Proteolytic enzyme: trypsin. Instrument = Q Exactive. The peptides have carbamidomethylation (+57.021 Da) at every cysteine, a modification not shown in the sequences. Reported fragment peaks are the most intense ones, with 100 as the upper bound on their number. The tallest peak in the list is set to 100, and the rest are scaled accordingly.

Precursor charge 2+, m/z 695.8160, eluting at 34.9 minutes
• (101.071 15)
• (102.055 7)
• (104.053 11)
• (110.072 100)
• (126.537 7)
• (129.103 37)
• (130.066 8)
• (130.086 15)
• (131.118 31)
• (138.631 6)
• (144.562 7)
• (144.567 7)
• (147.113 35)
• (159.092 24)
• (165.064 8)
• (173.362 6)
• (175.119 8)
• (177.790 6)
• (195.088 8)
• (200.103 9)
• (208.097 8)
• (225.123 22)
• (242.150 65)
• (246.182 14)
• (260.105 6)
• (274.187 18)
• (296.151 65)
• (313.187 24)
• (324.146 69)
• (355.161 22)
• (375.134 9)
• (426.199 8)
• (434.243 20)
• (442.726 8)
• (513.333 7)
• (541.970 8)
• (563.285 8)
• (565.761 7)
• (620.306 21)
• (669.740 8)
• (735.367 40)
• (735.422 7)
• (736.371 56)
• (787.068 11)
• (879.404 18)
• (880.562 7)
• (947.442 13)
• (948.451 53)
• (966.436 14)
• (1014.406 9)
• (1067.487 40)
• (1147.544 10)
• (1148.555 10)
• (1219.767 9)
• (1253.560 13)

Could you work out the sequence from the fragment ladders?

The precursor m/z of 695.8160 at charge 2+ translates to a neutral mass of 1389.617 Da.

y series from the C-terminal end, starting value H2O + H+ (19.018):
y1 147.113: +128.095 = K
y2 246.182: +99.069 = V
y4 434.243: +188.061 = perhaps G + M, or S + T (order unknown)
y5 563.285: +129.042 = E
y6 620.306: +57.021 = G
y8 879.404: +259.098 = perhaps C(+57.02) + V, or M + Q (order unknown)
y9 966.436: +87.032 = S
y10 1067.487: +101.051 = T
y11 1253.560: +186.073 = W
Last y -> MH+ (whole peptide): 137.06 = H

b fragments, read from the N-terminus, starting with one proton (1.007):
b2 324.146: +323.139 = perhaps H + W (order unknown)
b ion 1014.406: +690.260 = unidentified residues
MH+ - H2O - last b ion: 358.21 = unidentified residues

Joining the ladders at b 1014.406 and y 434.243: 57.02 = G
Joining the ladders at b 1014.406 and y 246.182: 131.04 = M

Partial sequence: HWTS[259.098 Da]GEGMVK.

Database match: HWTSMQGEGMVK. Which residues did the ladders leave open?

259.098 Da is MQ, whose residues add up to 259.099.
Its calculated mass is 1389.617 Da, and the precursor gives 1389.617.

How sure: confident
Interpreted peaks: 101.071 Imm-Q; 102.055 Imm-E; 104.053 Imm-M; 110.072 Imm-H; 129.103 y1-H2O; 130.086 y1-NH3; 147.113 y1; 159.092 Imm-W; 246.182 y2; 260.105 int(MQ); 296.151 a2; 324.146 b2; 375.134 int(GEGM); 434.243 y4; 563.285 y5; 620.306 y6; 879.404 y8; 966.436 y9; 1014.406 b9; 1067.487 y10; 1253.560 y11